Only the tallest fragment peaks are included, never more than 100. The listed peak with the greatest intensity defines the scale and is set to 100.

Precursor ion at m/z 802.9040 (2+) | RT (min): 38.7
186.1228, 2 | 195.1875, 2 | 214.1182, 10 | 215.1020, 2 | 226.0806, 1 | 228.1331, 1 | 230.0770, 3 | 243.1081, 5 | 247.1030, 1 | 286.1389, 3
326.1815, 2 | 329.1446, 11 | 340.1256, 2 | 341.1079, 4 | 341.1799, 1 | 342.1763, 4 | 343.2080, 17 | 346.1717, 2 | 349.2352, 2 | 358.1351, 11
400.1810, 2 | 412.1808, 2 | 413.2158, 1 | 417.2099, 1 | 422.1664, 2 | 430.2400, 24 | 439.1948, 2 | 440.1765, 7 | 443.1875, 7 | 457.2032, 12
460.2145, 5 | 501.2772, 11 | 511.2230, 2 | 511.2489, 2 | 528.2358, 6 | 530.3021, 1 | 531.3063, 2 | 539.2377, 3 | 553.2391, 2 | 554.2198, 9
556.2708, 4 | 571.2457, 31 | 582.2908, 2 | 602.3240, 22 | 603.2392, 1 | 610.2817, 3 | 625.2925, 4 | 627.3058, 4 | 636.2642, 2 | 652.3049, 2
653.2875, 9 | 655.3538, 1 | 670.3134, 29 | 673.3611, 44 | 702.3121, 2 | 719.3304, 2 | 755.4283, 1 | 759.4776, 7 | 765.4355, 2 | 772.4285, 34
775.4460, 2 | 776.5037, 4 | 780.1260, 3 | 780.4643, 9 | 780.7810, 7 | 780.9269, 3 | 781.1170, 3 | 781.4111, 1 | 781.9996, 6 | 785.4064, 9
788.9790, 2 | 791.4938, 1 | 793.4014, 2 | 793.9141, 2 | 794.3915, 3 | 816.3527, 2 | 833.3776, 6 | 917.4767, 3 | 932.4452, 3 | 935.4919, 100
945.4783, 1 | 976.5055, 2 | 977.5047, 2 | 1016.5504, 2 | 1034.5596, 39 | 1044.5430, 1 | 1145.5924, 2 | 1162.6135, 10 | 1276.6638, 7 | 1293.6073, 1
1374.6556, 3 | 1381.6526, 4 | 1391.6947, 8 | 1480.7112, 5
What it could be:
1) [Carbamyl]-AVDNQVYVATASPAR - very strong, 99%
Mods: carbamylation on the N-terminus
Chemical formula: C68H109N21O24
Monoisotopic mass: 1603.7954 Da
Bond coverage: 11 of 14
Source protein: Omega-amidase NIT2 (NIT2, Q9NQR4)
Protein positions: 196-210
Taxon: Homo sapiens
Observed mass: 1603.793 Da
Matched peaks: {"186.1228": "a2+", "214.1182": "b2+", "215.1020": "VD internal", "228.1331": "QV internal", "230.0770": "DN internal", "243.1081": "NQ internal", "326.1815": "y3-NH3+", "329.1446": "b3+", "342.1763": "NQV internal", "343.2080": "y3+", "358.1351": "DNQ internal", "413.2158": "y4-NH3+", "430.2400": "y4+", "443.1875": "b4+", "457.2032": "VDNQ internal", "501.2772": "y5+", "553.2391": "b5-H2O+", "554.2198": "b5-NH3+", "571.2457": "b5+", "602.3240": "y6+", "652.3049": "b6-H2O+", "653.2875": "b6-NH3+", "655.3538": "y7-H2O+", "670.3134": "b6+", "673.3611": "y7+", "772.4285": "y8+", "794.3915": "precursor-NH3++", "816.3527": "b7-NH3+", "833.3776": "b7+", "917.4767": "y9-H2O+", "932.4452": "b8+", "935.4919": "y9+", "1016.5504": "y10-H2O+", "1034.5596": "y10+", "1145.5924": "y11-NH3+", "1162.6135": "y11+", "1276.6638": "y12+", "1374.6556": "y13-NH3+", "1391.6947": "y13+"}

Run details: Organism of origin: Homo sapiens. Sample conditions: strain: BT-474; material: cultured breast cancer cells; extract: full proteome, hydrophilic strong anion exchange fractionation; fraction: 5. The digest was prepared with trypsin. Which fragmentation method? HCD.